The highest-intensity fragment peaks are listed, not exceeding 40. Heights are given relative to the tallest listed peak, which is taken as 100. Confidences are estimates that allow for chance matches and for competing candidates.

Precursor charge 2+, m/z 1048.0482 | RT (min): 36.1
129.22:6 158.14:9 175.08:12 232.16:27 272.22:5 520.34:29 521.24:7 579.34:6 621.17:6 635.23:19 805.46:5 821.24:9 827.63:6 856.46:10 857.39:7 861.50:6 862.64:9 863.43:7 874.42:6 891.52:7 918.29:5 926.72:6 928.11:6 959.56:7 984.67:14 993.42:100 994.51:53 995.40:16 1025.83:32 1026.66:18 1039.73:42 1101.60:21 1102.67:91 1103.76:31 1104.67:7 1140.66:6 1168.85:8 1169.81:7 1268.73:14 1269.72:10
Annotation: [(520.34, "y6"), (232.16, "y2"), (635.23, "y7"), (175.08, "y1"), (821.24, "y9"), (158.14, "y1-17"), (521.24, "y6 isotope"), (129.22, "a1"), (805.46, "b7")]
Interpretation: RLTPHVTAVVTVADDGGSSGR (90%)
Modifications: none; Elemental formula: C87H147N29O31; Theoretical neutral mass: 2094.0818 Da; Explained intensity: 18%; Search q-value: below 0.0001; Source protein: Putative gluconeogenesis factor (MSMEI_3002, I7G8D5); Taxon: Mycolicibacterium smegmatis; Residues the ladder does not order: R1-T7, A8-V12, A13-D14, G16-S19

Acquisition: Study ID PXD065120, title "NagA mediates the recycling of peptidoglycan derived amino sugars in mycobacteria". Organism of origin: Mycolicibacterium smegmatis. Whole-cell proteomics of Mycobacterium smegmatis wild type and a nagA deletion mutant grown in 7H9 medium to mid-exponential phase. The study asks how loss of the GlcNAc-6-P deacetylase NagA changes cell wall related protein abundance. Recorded for this sample: material: whole cells; medium: Middlebrook 7H9; time: mid-exponential phase (OD600 0.8); genotype: wild type. The proteins were cleaved with trypsin. Instrument = Orbitrap Fusion. Fragment m/z values are accurate only to about 0.5.